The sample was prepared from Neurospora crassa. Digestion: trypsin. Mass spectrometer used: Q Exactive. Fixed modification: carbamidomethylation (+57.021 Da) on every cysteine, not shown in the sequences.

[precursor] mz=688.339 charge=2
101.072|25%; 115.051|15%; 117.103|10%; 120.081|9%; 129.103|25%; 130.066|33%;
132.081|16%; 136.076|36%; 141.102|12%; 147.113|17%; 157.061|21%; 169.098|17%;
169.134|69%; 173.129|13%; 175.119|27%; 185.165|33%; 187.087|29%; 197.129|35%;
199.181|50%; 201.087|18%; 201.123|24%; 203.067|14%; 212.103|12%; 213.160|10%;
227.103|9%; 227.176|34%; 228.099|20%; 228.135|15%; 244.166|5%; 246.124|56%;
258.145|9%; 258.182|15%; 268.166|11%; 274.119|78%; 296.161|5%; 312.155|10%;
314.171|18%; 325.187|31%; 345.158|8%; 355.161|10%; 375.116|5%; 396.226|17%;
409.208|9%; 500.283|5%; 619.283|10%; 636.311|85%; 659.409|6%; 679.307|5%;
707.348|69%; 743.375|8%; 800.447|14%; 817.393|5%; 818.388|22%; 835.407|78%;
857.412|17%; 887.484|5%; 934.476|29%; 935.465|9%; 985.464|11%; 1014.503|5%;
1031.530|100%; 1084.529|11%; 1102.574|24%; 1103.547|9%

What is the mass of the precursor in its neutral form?
Neutral mass: 1374.663 Da; formula: (m/z − 1.00728) × 2.

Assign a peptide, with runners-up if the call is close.
SWAPVQAPNYSR
P(correct): 0.99

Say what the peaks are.
101.07  imm. Q
136.08  imm. Y
141.10  int. AP-CO
169.10  int. AP
169.13  int. PV-CO
175.12  y1
197.13  int. PV
212.10  int. PN
228.14  int. VQ
246.12  a2
268.17  int. APV
274.12  b2
325.19  int. PVQ
345.16  b3
396.23  int. APVQ
619.28  y5-NH3
636.31  y5
707.35  y6
817.39  y7-H2O
818.39  y7-NH3
835.41  y7
934.48  y8
1014.50  y9-NH3
1031.53  y9
1102.57  y10

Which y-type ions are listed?
y1, y5, y6, y7, y8, y9 and y10.

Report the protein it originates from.
Actin binding protein (NCU10073, Q7S016), residues 443 to 454.

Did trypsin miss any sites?
Zero missed sites.